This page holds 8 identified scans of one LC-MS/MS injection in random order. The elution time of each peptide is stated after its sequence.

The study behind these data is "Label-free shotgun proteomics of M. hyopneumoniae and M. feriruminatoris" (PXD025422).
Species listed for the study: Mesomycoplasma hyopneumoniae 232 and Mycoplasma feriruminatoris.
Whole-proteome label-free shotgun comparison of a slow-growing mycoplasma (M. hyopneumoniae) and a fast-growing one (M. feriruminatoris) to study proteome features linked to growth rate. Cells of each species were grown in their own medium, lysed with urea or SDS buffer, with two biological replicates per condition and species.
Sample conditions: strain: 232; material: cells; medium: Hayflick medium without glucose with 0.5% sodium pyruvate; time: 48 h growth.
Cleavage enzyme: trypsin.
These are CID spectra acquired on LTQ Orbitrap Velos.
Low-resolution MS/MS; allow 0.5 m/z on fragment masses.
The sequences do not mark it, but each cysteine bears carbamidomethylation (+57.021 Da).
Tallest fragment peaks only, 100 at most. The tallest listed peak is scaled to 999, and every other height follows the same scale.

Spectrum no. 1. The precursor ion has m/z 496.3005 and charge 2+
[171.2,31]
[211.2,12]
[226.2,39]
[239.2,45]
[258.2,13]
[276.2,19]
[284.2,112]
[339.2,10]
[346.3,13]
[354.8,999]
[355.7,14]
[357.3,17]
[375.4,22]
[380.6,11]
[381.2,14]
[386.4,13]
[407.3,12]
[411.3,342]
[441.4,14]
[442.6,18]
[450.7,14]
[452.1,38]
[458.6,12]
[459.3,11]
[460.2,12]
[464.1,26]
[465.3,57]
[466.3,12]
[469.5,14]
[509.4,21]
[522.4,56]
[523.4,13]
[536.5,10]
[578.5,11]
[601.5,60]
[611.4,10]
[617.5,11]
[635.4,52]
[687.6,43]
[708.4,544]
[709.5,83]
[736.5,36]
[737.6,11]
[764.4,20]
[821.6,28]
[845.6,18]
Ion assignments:
m/z 708.4: y7
m/z 354.8: y7^2
m/z 821.6: y8 +L
m/z 411.3: y8^2
m/z 171.2: b2 +GI
m/z 284.2: b3 +L
m/z 509.4: b5 +PQ
m/z 465.3: y5-H2O
m/z 466.3: y5-H2O iso1
m/z 709.5: y7 iso1
Match: GILPQPPAAK 99%
tR = 53.3 min

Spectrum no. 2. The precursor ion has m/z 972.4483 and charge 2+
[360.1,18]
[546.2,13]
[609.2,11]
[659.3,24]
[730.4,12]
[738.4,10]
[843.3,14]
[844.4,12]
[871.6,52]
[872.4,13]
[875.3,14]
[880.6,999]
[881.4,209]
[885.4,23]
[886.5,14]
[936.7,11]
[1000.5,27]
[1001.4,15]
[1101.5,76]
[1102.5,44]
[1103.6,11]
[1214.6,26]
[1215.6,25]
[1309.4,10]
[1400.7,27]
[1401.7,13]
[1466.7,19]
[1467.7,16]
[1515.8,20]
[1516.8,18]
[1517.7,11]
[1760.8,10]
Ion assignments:
m/z 738.4: y6
m/z 885.4: y7 +F
m/z 1000.5: y8 +D
m/z 1101.5: y9 +T
m/z 1214.6: y10 +I
m/z 1400.7: y12 +GE
m/z 1515.8: y13 +D
m/z 880.6: y15^2 +PF
m/z 871.6: y15-H2O^2
m/z 886.5: y7 iso1
m/z 1001.4: y8 iso1
m/z 1102.5: y9 iso1
m/z 1401.7: y12 iso1
m/z 1516.8: y13 iso1
Match: AIPFDGEITDFEAEDFK 99%
tR = 96.4 min

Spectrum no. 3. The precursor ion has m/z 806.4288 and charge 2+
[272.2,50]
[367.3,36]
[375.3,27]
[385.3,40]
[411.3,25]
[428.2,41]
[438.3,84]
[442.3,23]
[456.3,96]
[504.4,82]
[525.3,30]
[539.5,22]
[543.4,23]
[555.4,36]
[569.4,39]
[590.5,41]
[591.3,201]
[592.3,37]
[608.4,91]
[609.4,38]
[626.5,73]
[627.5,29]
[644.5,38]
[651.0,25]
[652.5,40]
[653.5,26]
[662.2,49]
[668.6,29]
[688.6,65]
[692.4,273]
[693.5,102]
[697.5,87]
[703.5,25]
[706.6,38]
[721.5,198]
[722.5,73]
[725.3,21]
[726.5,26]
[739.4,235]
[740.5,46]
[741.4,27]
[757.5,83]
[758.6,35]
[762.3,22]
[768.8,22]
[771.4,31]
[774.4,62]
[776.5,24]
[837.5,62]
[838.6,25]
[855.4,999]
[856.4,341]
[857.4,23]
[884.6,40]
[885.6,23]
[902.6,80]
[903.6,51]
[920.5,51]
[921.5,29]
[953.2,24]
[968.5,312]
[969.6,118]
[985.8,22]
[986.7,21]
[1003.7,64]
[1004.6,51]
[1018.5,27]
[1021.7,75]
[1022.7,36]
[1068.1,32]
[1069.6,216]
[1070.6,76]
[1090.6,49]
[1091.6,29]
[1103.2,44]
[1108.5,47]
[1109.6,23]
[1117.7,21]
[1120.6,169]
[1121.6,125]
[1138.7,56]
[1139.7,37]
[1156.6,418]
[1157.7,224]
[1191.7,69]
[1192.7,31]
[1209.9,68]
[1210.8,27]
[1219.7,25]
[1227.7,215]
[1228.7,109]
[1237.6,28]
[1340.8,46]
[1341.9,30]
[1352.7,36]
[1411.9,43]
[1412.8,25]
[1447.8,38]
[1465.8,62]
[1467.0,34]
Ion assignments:
m/z 375.3: y3 +DLK
m/z 504.4: y4 +E
m/z 591.3: y5 +S
m/z 692.4: y6 +T
m/z 855.4: y7 +Y
m/z 968.5: y8 +I
m/z 1069.6: y9 +T
m/z 1156.6: y10 +S
m/z 1227.7: y11 +A
m/z 1340.8: y12 +L
m/z 1411.9: y13 +A
m/z 272.2: b3 +SLA
m/z 385.3: b4 +L
m/z 456.3: b5 +A
m/z 543.4: b6 +S
m/z 644.5: b7 +T
m/z 757.5: b8 +I
m/z 920.5: b9 +Y
m/z 1021.7: b10 +T
m/z 1237.6: b12 +SE
m/z 1352.7: b13 +D
m/z 1465.8: b14 +L
m/z 837.5: y7-H2O
m/z 1138.7: y10-H2O
m/z 697.5: y13-H2O^2
m/z 367.3: b4-H2O
m/z 438.3: b5-H2O
m/z 525.3: b6-H2O
m/z 626.5: b7-H2O
m/z 739.4: b8-H2O
m/z 902.6: b9-H2O
m/z 1003.7: b10-H2O
m/z 1090.6: b11-H2O
m/z 1219.7: b12-H2O
m/z 1447.8: b14-H2O
m/z 592.3: y5 iso1
m/z 627.5: b7-H2O iso1
m/z 693.5: y6 iso1
m/z 740.5: b8-H2O iso1
m/z 758.6: b8 iso1
m/z 838.6: y7-H2O iso1
m/z 856.4: y7 iso1
m/z 903.6: b9-H2O iso1
m/z 921.5: b9 iso1
m/z 969.6: y8 iso1
m/z 1004.6: b10-H2O iso1
m/z 1022.7: b10 iso1
m/z 1070.6: y9 iso1
m/z 1091.6: b11-H2O iso1
m/z 1157.7: y10 iso1
m/z 1228.7: y11 iso1
m/z 1341.9: y12 iso1
m/z 1412.8: y13 iso1
m/z 1467.0: b14 iso1
Match: SLALASTIYTSEDLK 99%
tR = 78.3 min

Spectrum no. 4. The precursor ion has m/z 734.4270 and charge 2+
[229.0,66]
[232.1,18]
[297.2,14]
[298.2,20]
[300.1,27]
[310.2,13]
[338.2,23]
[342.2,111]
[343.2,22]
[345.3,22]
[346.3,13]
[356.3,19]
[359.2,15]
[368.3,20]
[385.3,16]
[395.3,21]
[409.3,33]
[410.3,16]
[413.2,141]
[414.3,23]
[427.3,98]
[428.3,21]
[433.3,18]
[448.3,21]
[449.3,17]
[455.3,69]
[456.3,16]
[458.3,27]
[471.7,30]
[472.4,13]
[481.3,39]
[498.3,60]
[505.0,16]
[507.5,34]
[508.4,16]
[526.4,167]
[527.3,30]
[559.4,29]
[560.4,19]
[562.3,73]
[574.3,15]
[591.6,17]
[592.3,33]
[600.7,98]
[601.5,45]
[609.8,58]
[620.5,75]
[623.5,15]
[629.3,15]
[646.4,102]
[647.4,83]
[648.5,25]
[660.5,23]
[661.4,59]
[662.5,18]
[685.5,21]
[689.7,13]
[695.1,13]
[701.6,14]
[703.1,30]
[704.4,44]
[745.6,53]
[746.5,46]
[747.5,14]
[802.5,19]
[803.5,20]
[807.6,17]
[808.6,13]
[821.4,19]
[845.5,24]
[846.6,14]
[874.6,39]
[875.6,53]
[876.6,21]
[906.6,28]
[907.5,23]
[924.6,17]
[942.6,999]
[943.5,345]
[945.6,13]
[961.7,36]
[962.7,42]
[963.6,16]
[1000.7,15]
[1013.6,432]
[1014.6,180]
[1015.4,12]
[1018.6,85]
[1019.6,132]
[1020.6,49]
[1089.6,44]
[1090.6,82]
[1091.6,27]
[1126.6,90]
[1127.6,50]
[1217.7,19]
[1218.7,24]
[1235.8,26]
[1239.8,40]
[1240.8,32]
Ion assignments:
m/z 562.3: y5
m/z 661.4: y6 +V
m/z 845.5: y8 +IA
m/z 942.6: y9 +P
m/z 1013.6: y10 +A
m/z 1126.6: y11 +I
m/z 1239.8: y12 +L
m/z 229.0: b2 +VE
m/z 342.2: b3 +L
m/z 455.3: b4 +I
m/z 526.4: b5 +A
m/z 906.6: b9
m/z 1018.6: b10-NH3
m/z 427.3: a4
m/z 456.3: b4 iso1
m/z 527.3: b5 iso1
m/z 662.5: y6 iso1
m/z 846.6: y8 iso1
m/z 943.5: y9 iso1
m/z 1014.6: y10 iso1
m/z 1127.6: y11 iso1
m/z 1240.8: y12 iso1
Match: VELIAPIAVEQGTK 99%
tR = 74.1 min

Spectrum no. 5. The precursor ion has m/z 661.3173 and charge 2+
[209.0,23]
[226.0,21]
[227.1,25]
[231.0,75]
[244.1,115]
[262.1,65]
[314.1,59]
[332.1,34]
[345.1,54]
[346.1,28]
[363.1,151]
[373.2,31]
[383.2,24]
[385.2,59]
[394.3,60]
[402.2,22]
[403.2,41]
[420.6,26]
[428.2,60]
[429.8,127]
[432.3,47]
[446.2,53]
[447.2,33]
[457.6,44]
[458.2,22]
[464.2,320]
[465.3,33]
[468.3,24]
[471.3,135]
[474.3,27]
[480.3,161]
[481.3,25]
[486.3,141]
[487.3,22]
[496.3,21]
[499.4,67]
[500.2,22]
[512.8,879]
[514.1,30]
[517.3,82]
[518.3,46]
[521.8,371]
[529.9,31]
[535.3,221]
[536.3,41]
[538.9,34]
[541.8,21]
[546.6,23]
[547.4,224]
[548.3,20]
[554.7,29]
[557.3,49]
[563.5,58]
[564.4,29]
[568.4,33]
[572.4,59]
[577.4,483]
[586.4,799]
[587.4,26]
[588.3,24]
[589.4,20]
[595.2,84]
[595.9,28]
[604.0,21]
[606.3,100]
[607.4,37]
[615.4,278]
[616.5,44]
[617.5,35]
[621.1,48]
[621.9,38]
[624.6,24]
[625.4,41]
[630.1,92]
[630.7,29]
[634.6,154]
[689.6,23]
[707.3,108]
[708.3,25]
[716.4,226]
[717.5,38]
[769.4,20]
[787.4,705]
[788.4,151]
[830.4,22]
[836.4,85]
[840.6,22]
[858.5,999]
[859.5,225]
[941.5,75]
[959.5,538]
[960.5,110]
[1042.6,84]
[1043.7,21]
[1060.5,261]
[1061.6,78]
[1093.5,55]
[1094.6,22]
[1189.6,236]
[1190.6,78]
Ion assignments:
m/z 262.1: y2 +EN
m/z 363.1: y3 +T
m/z 464.2: y4 +T
m/z 535.3: y5 +A
m/z 606.3: y6 +A
m/z 707.3: y7 +T
m/z 836.4: y8 +E
m/z 373.2: b3 +RSE
m/z 486.3: b4 +I
m/z 615.4: b5 +E
m/z 716.4: b6 +T
m/z 787.4: b7 +A
m/z 858.5: b8 +A
m/z 429.8: b8^2
m/z 959.5: b9 +T
m/z 480.3: b9^2
m/z 1060.5: b10 +T
m/z 1189.6: b11 +E
m/z 446.2: y4-H2O
m/z 517.3: y5-H2O
m/z 227.1: b2-NH3
m/z 468.3: b4-H2O
m/z 769.4: b7-H2O
m/z 941.5: b9-H2O
m/z 1042.6: b10-H2O
m/z 458.2: a4
m/z 830.4: a8
m/z 244.1: b2 or y2-H2O
m/z 465.3: y4 iso1
m/z 487.3: b4 iso1
m/z 536.3: y5 iso1
m/z 607.4: y6 iso1
m/z 616.5: b5 iso1
m/z 708.3: y7 iso1
m/z 717.5: b6 iso1
m/z 788.4: b7 iso1
m/z 859.5: b8 iso1
m/z 960.5: b9 iso1
m/z 1043.7: b10-H2O iso1
m/z 1061.6: b10 iso1
m/z 1190.6: b11 iso1
Match: RSEIETAATTEN 99%
tR = 31.7 min

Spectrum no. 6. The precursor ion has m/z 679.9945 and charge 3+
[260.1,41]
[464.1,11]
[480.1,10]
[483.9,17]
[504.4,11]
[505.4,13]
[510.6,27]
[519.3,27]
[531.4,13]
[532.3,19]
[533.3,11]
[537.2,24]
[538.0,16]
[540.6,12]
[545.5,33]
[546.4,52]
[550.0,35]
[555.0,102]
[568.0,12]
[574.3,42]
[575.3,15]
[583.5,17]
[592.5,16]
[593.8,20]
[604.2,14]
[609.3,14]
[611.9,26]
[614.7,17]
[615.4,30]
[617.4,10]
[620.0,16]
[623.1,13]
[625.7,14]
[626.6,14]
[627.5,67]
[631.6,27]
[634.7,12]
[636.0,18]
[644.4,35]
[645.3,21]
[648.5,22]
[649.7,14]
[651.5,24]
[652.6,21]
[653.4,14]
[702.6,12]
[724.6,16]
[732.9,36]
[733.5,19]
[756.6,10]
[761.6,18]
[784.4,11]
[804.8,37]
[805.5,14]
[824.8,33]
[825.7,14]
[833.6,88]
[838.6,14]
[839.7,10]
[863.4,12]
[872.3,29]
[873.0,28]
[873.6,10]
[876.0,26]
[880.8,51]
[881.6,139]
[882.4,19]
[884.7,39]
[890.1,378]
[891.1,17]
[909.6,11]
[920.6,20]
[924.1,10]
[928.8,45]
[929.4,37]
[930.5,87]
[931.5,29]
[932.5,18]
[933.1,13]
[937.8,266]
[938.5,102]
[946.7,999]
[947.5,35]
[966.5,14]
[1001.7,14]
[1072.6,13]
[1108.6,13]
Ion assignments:
m/z 260.1: y2 +IQ
m/z 574.3: y6
m/z 930.5: y10
m/z 884.7: y18^2
m/z 519.3: b10^2
m/z 555.0: b11^2 +A
m/z 611.9: b13^2 +GG
m/z 732.9: b15^2 +NQ
m/z 804.8: b17^2 +GS
m/z 833.6: b18^2 +G
m/z 890.1: b19^2 +L
m/z 946.7: b20^2 +I
m/z 938.5: a9
m/z 937.8: b20-H2O^2 or b20-NH3^2
m/z 575.3: y6 iso1
m/z 931.5: y10 iso1
Match: GNVSSHQQQAAGGNQGSGLIQ 99%
tR = 37.6 min

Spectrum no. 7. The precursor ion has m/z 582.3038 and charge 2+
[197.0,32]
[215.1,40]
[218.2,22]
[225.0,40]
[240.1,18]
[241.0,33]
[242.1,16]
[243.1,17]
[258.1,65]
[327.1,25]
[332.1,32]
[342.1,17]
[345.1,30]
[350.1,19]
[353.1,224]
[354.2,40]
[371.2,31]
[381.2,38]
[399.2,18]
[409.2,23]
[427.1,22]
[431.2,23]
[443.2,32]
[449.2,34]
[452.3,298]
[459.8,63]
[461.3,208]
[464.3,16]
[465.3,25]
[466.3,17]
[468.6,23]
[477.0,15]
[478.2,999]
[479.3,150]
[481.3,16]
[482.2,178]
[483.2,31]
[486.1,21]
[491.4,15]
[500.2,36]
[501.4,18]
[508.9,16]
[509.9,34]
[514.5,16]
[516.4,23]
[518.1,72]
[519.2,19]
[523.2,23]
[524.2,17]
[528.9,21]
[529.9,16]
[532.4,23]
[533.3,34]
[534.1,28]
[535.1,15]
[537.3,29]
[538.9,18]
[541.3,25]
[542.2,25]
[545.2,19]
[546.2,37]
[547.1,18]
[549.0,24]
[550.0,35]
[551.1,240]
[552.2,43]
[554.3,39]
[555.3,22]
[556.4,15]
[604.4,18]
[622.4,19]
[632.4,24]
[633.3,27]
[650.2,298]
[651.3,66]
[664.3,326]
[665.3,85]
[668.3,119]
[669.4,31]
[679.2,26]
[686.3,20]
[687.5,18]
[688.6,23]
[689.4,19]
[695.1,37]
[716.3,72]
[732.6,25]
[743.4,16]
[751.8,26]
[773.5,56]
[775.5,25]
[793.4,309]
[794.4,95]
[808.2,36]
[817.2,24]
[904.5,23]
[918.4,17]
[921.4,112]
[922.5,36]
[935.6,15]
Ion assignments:
m/z 218.2: y2 +AK
m/z 381.2: y3 +Y
m/z 478.2: y4 +P
m/z 664.3: y6 +SV
m/z 793.4: y7 +E
m/z 921.4: y8 +Q
m/z 371.2: b3 +EIQ
m/z 500.2: b4 +E
m/z 452.3: y8-H2O^2
m/z 353.1: b3-H2O
m/z 482.2: b4-H2O
m/z 668.3: b6-H2O
m/z 215.1: a2
m/z 461.3: y8^2 or y4-NH3
m/z 479.3: y4 iso1
m/z 665.3: y6 iso1
m/z 794.4: y7 iso1
m/z 922.5: y8 iso1
Match: EIQESVPYAK 99%
tR = 44.9 min

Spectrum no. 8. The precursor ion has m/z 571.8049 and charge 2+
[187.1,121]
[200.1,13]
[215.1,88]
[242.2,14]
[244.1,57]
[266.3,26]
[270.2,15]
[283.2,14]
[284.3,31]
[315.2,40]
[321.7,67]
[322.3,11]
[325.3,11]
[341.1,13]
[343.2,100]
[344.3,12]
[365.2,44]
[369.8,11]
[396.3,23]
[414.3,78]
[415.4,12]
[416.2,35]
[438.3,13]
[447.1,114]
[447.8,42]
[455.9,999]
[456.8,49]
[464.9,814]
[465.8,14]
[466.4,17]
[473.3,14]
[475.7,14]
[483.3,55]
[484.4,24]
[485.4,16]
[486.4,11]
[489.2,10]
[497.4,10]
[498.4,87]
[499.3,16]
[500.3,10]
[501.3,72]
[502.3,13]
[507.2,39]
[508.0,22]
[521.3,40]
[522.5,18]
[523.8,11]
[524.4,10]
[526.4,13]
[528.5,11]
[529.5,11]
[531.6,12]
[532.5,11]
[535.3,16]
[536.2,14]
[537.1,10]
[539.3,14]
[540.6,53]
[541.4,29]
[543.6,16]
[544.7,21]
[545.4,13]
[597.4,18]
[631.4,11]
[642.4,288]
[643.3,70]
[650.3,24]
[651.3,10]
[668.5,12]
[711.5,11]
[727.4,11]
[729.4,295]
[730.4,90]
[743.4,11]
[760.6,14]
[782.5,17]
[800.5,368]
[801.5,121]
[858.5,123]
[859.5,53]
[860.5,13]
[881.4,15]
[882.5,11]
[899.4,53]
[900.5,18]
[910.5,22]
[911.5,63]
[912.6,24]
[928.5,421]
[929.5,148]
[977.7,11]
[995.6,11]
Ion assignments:
m/z 244.1: y2 +PK
m/z 416.2: y4 +TA
m/z 642.4: y6 +PE
m/z 321.7: y6^2
m/z 729.4: y7 +S
m/z 365.2: y7^2
m/z 800.5: y8 +A
m/z 928.5: y9 +Q
m/z 464.9: y9^2
m/z 521.3: y10^2 +I
m/z 215.1: b2 +TI
m/z 343.2: b3 +Q
m/z 414.3: b4 +A
m/z 501.3: b5 +S
m/z 899.4: b9
m/z 910.5: y9-H2O
m/z 911.5: y9-NH3
m/z 455.9: y9-H2O^2
m/z 396.3: b4-H2O
m/z 483.3: b5-H2O
m/z 187.1: a2
m/z 415.4: b4 iso1
m/z 484.4: b5-H2O iso1
m/z 502.3: b5 iso1
m/z 643.3: y6 iso1
m/z 730.4: y7 iso1
m/z 801.5: y8 iso1
m/z 900.5: b9 iso1
m/z 912.6: y9-NH3 iso1
m/z 929.5: y9 iso1
Match: TIQASPETAPK 99%
tR = 28.1 min